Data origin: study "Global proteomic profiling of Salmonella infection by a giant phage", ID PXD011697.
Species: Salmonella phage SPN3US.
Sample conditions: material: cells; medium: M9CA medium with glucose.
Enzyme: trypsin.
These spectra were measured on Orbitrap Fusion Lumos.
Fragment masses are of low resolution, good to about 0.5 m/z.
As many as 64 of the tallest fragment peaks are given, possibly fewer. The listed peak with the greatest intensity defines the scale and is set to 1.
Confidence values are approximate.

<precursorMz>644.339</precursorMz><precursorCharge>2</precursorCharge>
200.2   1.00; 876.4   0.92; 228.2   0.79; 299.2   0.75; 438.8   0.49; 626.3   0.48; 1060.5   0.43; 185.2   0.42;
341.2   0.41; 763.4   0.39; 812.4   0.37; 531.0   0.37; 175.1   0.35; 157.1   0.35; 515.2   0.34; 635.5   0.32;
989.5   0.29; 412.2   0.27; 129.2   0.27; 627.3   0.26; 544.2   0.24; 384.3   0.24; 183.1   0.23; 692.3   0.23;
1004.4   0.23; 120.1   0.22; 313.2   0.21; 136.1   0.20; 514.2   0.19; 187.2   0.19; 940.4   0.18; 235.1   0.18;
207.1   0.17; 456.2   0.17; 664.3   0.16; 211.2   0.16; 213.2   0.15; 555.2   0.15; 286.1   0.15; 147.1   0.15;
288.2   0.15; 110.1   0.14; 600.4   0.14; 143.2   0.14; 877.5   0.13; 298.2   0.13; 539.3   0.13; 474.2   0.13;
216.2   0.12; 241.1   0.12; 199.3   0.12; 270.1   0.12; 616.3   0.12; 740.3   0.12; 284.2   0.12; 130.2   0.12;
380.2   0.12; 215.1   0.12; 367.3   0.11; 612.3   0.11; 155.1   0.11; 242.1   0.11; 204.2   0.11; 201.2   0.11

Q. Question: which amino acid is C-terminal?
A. Arginine [R].

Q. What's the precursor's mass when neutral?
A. 1286.663 Da, from (m/z − 1.00728) × 2.

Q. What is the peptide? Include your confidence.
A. ALVGAPDGSVM[Oxidation]VR
Probability: 99%

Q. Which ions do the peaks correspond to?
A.
| m/z | ion |
|---|---|
| 157.1 | a2 |
| 175.1 | y1 |
| 185.2 | b2 |
| 284.2 | b3 |
| 313.2 | a4 |
| 341.2 | b4 |
| 384.3 | a5 |
| 412.2 | b5 |
| 438.8 | y8^2+ |
| 474.2 | y9^2+ |
| 635.5 | precursor-H2O^2+ |
| 664.3 | y6 |
| 740.3 | a9 |
| 876.4 | y8 |
| 877.5 | y8 iso1 |
| 1004.4 | y10 |

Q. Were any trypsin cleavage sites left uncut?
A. No missed sites.

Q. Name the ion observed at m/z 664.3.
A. m/z 664.3 is labelled y6, which refers to the last 6 residues (GSVMVR), charge 1+.

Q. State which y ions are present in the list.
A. y1, y6, y8, y9 and y10.

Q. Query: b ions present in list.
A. b2, b3, b4 and b5.